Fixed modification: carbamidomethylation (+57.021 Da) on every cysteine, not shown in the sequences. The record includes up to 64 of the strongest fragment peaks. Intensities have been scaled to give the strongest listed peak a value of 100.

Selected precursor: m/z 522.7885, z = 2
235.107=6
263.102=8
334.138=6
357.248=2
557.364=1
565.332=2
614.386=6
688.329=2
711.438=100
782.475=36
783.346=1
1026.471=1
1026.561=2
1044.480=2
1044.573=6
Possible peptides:
* DFAPGK(lac)PLK 0.75
Measured neutral mass: 1043.562 Da
Ion assignments: 711.438 = y6 | 782.475 = y7 | 263.102 = b2 | 334.138 = b3 | 235.107 = a2 | 1044.573 = prec | 614.386 = y5 | 357.248 = y3 | 688.329 = b6 | 565.332 = int(PGK(lac)PL) | 557.364 = y4

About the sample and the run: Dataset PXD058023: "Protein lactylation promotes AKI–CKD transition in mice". Material from Mus musculus was analysed. The sample: material: kidney. The proteins underwent trypsin digestion. Run on timsTOF Pro. Fragments with a clear isotope pattern were recalculated as singly charged ions.